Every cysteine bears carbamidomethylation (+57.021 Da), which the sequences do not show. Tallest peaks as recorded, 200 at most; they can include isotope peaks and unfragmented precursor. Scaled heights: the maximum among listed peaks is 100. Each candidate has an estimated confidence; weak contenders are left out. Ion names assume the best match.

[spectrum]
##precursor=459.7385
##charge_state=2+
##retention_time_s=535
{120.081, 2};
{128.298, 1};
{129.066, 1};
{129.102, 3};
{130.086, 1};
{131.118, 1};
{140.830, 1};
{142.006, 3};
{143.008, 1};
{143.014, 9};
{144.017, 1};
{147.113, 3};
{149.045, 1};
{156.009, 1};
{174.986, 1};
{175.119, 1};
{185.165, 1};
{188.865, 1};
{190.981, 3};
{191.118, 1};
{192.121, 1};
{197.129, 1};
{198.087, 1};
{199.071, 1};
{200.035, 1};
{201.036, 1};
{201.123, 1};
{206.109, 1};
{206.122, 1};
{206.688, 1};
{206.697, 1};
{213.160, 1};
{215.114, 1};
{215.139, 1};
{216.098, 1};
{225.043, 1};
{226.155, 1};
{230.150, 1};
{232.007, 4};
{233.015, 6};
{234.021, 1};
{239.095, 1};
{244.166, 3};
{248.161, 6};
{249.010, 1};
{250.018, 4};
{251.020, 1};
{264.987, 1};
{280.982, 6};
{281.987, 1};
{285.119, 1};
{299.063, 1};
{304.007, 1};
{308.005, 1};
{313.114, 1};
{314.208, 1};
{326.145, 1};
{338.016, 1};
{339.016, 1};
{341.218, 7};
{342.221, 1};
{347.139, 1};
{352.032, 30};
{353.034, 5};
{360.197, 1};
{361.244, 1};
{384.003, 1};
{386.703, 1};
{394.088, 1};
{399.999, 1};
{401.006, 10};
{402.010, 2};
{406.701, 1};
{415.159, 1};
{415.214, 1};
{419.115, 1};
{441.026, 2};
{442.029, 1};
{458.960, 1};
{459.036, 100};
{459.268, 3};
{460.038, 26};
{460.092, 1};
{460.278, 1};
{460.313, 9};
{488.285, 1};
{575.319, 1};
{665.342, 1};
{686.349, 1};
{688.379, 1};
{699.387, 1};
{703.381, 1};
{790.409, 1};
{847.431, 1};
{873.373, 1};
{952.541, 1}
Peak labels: immonium F at 120.081 | b2 at 129.066 | y1-H2O at 129.102 | y1-NH3 at 130.086 | y1 at 147.113 | b3-H2O at 198.087 | b3 at 216.098 | y2-H2O at 226.155 | y2 at 244.166 | b4-H2O at 326.145 | y3 at 341.218 | y3+i at 342.221 | y7-H2O(2+) at 386.703 | y8-H2O(2+) at 415.214 | y4 at 488.285 | y5 at 575.319 | y6-NH3 at 686.349 | y6 at 703.381 | y7 at 790.409 | y8 at 847.431
Match: AGSQSFPPK (confidence 0.99)
PTMs: none
Chemical formula: C41H63N11O13
Monoisotopic mass: 917.4607 Da
Matched intensity: 10%
Backbone bonds with an ion: 8 of 8
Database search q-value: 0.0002
Protein match: NACHT, LRR and PYD domains-containing protein 9 (NLRP9, Q7RTR0)
Protein positions: 378-386

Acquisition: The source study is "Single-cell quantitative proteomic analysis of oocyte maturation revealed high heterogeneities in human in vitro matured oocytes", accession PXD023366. This sample is of Homo sapiens origin. The sample: material: oocyte (single cell); time: metaphase II; treatment: in vitro maturation. Digestion was done with trypsin. The instrument in this experiment was Q Exactive HF; ions were fragmented by HCD.